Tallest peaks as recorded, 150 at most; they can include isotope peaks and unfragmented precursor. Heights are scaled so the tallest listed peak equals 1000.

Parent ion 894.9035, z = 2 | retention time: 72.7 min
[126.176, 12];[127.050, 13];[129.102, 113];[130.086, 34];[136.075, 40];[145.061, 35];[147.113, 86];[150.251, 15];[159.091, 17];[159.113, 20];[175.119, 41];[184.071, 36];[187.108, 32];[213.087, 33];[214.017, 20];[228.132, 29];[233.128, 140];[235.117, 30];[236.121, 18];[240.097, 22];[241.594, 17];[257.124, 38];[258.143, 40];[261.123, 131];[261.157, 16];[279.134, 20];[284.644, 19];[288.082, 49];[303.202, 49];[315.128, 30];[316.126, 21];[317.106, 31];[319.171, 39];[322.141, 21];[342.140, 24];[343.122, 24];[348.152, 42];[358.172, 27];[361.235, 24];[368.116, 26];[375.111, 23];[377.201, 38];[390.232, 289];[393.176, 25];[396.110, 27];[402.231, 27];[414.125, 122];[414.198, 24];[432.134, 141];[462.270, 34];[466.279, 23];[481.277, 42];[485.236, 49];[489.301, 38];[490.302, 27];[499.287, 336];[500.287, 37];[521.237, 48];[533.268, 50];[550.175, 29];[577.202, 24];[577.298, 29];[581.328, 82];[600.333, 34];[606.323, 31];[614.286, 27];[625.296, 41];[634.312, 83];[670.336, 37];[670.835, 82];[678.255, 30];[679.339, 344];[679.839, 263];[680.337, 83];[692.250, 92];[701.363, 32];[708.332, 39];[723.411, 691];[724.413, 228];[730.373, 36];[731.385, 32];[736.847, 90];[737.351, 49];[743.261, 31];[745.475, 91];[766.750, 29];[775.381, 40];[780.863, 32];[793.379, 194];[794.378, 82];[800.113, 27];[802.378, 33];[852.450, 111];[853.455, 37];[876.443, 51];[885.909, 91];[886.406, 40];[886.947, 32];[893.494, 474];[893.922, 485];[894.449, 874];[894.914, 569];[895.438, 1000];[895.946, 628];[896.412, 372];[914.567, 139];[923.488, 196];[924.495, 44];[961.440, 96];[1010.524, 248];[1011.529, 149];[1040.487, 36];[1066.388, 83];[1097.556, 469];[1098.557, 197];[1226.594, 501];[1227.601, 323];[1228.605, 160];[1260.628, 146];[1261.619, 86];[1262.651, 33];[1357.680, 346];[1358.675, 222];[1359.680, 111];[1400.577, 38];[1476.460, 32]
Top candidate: GSGDDPYSSAEPHVSGVK
Chance of being right: 99%
Modifications: none | Formula: C75H113N21O30 | Calculated monoisotopic mass: 1787.7962 Da | Precursor mass error: -2.1 ppm | Bond coverage: 13 of 17 | Taxon: Homo sapiens | Stretches of unproven order: G1-S2, G3-D4, P12-H13, G16-V17
Fragment annotation: b(2)-H2O 127.050; y(1)-H2O 129.102; y(1)-NH3 130.086; Y immonium 136.075; b(2) 145.061; y(1) 147.113; internal VS-CO 159.113; b(3)-H2O 184.071; internal VS 187.108; internal DP 213.087; internal PY-CO 233.128; internal PH 235.117; internal PY 261.123; internal GDD 288.082; y(3) 303.202; b(4) 317.106; internal PYS 348.152; internal SGDD 375.111; y(4) 390.232; b(5)-H2O 414.125; b(5) 432.134; y(5) 489.301; y(13)-H2O++ 670.336; y(13)-NH3++ 670.835; y(13)++ 679.339; y(13)++ isotope 679.839; y(13)++ 2nd isotope 680.337; b(7) 692.250; y(7) 723.411; y(7) isotope 724.413; y(14)++ 736.847; y(14)++ isotope 737.351; y(8) 852.450; y(8) isotope 853.455; p-H2O++ 885.909; p-H2O++ isotope 886.406; y(9) 923.488; y(9) isotope 924.495; y(10) 1010.524; y(10) isotope 1011.529; b(11) 1066.388; y(11) 1097.556; y(11) isotope 1098.557; y(12) 1260.628; y(13) 1357.680; y(13) isotope 1358.675; y(13) 2nd isotope 1359.680

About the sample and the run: Organism: Homo sapiens. Experimental condition: strain: K562; treatment: none (nuclear proteome); extract: nuclear extract, FASP digest; method: label-free, UPS2 spike-in. Ion dissociation was performed by HCD.